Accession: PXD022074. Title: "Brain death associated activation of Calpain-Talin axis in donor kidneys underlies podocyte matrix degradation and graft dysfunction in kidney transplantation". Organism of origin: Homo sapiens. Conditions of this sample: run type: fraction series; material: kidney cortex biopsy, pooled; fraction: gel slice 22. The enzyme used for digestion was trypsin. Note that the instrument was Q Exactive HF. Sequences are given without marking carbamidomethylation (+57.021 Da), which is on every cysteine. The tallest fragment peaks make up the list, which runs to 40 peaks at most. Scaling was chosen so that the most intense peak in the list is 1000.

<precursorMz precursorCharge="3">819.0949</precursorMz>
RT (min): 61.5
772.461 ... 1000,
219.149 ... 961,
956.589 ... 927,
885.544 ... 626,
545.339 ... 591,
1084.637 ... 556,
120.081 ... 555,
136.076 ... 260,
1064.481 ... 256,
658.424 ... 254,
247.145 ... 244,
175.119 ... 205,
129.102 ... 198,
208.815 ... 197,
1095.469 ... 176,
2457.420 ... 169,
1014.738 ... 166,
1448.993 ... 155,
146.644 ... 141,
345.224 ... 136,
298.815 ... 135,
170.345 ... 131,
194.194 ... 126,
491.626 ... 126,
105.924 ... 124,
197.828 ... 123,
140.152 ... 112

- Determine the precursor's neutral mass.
  Take the m/z, subtract 1.00728, multiply what remains by 3, and you get 2454.263 Da.

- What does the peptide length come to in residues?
  21 amino acid residues.

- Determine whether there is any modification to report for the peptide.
  Yes, the peptide has oxidation on M7.

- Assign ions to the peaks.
  - y1, 175.119
- y3, 345.224
- y5, 545.339
- y6, 658.424
- y7, 772.461
- y8, 885.544
- y9, 956.589
- y10, 1084.637
- b2, 247.145
- b9, 1095.469
- a2, 219.149
- immonium F, 120.081
- immonium Y, 136.076

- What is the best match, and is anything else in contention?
  FVSQKNM(ox)EDYLQALNISLAVR
Probability: 99%

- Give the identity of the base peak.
  For m/z 772.461, the assignment is y7: the last 7 residues (NISLAVR), charge 1+.